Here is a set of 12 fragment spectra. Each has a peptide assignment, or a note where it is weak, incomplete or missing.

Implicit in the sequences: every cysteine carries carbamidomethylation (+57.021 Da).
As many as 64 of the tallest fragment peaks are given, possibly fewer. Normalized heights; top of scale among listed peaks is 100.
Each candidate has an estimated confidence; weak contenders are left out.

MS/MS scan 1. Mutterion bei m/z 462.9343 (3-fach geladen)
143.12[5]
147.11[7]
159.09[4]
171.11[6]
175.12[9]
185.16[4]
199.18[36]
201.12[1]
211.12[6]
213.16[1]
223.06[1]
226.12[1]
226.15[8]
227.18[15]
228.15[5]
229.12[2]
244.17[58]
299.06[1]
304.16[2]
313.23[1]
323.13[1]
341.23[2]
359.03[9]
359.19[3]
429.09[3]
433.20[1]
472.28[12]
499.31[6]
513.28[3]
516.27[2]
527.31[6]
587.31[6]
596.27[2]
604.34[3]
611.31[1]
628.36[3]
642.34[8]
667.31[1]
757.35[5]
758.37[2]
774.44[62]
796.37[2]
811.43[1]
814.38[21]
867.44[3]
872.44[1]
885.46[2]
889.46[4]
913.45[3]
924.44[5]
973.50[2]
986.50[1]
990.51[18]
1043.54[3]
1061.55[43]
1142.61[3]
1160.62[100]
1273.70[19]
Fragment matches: no assignments
Putative peptide: no peptide assigned

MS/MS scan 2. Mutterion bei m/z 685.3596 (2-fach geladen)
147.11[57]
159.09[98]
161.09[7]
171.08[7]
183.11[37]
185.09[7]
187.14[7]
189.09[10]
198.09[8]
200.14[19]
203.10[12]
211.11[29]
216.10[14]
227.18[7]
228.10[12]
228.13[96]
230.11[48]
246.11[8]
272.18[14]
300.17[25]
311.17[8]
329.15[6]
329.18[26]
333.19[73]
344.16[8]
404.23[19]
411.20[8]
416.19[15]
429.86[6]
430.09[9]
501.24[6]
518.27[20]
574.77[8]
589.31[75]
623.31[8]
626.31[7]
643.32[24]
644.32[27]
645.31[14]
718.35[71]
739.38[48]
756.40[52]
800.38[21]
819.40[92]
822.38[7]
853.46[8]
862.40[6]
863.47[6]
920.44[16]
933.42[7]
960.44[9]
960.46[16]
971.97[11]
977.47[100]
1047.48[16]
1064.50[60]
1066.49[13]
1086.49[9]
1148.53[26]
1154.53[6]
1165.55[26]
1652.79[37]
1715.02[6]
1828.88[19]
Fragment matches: no assignments
Putative peptide: none found

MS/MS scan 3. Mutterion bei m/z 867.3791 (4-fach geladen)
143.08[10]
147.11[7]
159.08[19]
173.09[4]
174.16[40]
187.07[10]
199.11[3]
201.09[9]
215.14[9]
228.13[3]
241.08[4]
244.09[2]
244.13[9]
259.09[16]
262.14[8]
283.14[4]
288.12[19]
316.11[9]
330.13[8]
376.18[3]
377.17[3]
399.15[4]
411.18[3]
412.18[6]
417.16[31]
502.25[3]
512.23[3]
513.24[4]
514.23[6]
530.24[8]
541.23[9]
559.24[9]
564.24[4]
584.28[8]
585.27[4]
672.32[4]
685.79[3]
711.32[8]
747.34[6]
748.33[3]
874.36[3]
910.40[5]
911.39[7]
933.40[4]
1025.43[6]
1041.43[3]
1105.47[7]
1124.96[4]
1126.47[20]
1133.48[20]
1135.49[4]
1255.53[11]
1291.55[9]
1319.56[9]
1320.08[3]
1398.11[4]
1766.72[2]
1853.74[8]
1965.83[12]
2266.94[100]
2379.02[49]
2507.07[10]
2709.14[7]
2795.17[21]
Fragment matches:
- 147.11: y1+ +K
- 262.14: y2+ +D
- 376.18: y3+ +N
- 513.24: y4+ +H
- 584.28: y5+ +A
- 747.34: y6+ +Y
- 910.40: y7+ +Y
- 1025.43: y8+ +D
- 1126.47: y9+ +T
- 1965.83: y17+
- 1133.48: y21++
- 2379.02: y22+ +L
- 2795.17: y26+
- 1398.11: y26++
- 143.08: b2+ +AA
- 244.13: b3+ +T
- 559.24: b6+ +GEE
- 672.32: b7+ +I
- 1124.96: y21-NH3++
- 283.14: b4-H2O+
- 412.18: b5-H2O+
- 541.23: b6-H2O+
- 228.13: int LGG
- 244.09: int GAD
- 288.12: int TGE
- 316.11: int GEE
- 330.13: int AEE
- 417.16: int TGEE
Putative peptide: AATGEEISAEELGGADLHCGESGVTDYYAHNDK (0.99)
Mods: only the fixed ones; Elemental formula: C144H216N40O58S

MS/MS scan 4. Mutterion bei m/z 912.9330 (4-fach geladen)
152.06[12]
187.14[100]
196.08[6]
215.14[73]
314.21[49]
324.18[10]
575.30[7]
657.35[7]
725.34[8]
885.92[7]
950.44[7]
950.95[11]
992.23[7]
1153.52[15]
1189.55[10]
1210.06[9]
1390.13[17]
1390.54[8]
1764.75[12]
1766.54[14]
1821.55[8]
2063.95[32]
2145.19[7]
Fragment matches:
- 575.30: y5+
- 885.92: y15++
- 950.44: y16++ +E
- 1153.52: y19++ +DQY
- 215.14: b2+ +TI
- 314.21: b3+ +V
- 657.35: y6-NH3+
- 187.14: a2+
- 950.95: y16++ 13C
Putative peptide: TIVVSGNSLTNDAADQYESMEQFIHSHVADIEK (0.60)

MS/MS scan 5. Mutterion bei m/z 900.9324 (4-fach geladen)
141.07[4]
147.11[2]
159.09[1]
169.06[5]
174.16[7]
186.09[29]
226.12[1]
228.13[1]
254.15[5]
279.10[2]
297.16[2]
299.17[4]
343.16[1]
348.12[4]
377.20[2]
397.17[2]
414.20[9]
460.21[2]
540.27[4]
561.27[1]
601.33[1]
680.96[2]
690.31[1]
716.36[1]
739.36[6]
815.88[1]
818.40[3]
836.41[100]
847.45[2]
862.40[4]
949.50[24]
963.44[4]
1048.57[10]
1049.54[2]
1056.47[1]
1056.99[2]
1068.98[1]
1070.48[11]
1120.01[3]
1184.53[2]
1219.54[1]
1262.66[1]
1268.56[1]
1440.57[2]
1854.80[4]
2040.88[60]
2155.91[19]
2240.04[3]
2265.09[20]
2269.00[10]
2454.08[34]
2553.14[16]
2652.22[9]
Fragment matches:
- 147.11: y1+ +K
- 377.20: y3+ +TE
- 540.27: y4+ +Y
- 739.36: y7+ +GAA
- 836.41: y8+ +P
- 949.50: y9+ +L
- 1048.57: y10+ +V
- 1262.66: y12+ +DV
- 186.09: b2+ +AN
- 299.17: b3+ +L
- 414.20: b4+ +D
- 1068.98: b21++
- 2454.08: b24+ +MAD
- 2553.14: b25+ +V
- 2652.22: b26+ +V
- 818.40: y8-H2O+
- 169.06: b2-NH3+
- 397.17: b4-NH3+
- 1268.56: b25-NH3++
- 226.12: int PGA
- 228.13: int NL
- 297.16: int PGAA
- 343.16: int NLD
- 561.27: int PGAAYT
- 601.33: int PSAFVV
Putative peptide: ANLDPSAFVVYQGHHGDAGAEMADVVLPGAAYTEK (0.90)
Mods: none; Elemental formula: C159H238N42O52S

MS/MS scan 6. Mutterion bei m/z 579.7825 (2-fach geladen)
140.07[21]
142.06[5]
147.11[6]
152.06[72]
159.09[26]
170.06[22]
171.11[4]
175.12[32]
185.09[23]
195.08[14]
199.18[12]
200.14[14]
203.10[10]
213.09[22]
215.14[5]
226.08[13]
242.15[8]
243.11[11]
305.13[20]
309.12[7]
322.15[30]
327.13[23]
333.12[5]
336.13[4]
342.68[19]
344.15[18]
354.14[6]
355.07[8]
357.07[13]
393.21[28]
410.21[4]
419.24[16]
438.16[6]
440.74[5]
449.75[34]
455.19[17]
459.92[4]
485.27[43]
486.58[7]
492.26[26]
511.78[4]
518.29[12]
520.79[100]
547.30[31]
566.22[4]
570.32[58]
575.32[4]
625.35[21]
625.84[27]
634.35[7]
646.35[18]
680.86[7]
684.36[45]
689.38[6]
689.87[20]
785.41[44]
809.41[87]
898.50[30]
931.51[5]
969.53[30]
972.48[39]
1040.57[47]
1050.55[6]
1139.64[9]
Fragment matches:
- 175.12: y1+ +R
- 518.29: y4+ +TIE
- 646.35: y5+ +Q
- 809.41: y6+ +Y
- 972.48: y7+ +Y
- 322.15: a2+
- 159.09: immonium W
Putative peptide: WYYQTIER (0.90)
Mods: none; Elemental formula: C55H75N13O15

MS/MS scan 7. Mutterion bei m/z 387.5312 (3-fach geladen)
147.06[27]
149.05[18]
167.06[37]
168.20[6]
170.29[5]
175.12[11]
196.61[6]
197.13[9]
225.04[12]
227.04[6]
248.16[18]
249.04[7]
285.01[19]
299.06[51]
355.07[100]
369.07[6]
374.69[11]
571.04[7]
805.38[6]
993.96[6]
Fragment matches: no assignments
Putative peptide: none found

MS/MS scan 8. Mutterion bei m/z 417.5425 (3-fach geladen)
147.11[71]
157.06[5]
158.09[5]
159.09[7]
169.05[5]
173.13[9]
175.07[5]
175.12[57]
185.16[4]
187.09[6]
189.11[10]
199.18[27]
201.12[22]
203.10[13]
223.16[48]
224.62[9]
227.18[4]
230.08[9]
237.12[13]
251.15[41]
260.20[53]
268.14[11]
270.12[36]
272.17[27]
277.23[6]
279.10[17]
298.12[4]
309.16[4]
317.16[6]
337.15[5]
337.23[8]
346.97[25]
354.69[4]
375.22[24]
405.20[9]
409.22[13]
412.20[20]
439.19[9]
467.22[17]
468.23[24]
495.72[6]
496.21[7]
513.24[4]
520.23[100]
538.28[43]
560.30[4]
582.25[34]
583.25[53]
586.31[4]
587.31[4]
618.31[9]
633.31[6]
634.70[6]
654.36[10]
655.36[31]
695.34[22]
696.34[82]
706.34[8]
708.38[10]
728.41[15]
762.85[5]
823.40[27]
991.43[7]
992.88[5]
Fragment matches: no assignments
Putative peptide: unidentified

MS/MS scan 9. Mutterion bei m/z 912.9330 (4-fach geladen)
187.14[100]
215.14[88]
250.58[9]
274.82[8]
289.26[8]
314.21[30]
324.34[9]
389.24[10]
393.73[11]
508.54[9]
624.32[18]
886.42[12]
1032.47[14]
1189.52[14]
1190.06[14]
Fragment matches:
- 389.24: y3+ +IEK
- 215.14: b2+ +TI
- 314.21: b3+ +V
- 187.14: a2+
Putative peptide: TIVVSGNSLTNDAADQYESMEQFIHSHVADIEK (0.60)

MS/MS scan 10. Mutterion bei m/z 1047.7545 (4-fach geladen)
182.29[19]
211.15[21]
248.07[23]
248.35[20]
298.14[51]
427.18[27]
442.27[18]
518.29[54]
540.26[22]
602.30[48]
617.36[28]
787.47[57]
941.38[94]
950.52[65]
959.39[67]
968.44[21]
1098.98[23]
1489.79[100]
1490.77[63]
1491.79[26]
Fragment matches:
- 518.29: y5+
- 617.36: y6+ +V
- 787.47: y8+ +GI
- 950.52: y9+ +Y
- 1489.79: y14+
- 248.07: b2+ +SC
- 602.30: b6+
- 1098.98: b20++
- 211.15: int LP
- 298.14: int PAE
- 427.18: int PAEE
- 540.26: int PAEEI
Putative peptide: SCIAGLPPVEEHM(ox)TFNPNADEPLYPAEEIYGIVGSNLK (0.60)

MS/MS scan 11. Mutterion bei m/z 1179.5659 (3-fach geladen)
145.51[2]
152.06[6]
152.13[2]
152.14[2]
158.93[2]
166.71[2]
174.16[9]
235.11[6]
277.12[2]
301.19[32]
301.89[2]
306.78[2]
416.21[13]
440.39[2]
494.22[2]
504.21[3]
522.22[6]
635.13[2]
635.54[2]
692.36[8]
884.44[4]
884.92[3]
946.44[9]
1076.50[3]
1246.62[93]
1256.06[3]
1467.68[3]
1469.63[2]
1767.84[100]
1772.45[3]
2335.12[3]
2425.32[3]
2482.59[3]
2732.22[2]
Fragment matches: no assignments
Putative peptide: none found

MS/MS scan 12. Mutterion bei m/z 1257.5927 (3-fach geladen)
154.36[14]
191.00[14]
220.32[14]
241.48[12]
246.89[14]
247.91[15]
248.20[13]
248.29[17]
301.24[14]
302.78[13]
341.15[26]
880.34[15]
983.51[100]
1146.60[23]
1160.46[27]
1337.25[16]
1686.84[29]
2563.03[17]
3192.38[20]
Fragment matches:
- 983.51: y10+
- 1146.60: y11+ +Y
- 1686.84: y16+
- 341.15: int PDQ
Putative peptide: AIYLSGWQVAADANSAGDMYPDQSLYPANSGPELAK (0.60)

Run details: Organism(s): Caenorhabditis elegans. Proteolytic enzyme: trypsin. Which instrument? Q Exactive. Multiply charged fragments may be listed at their singly charged m/z, since the data were charge-deconvoluted.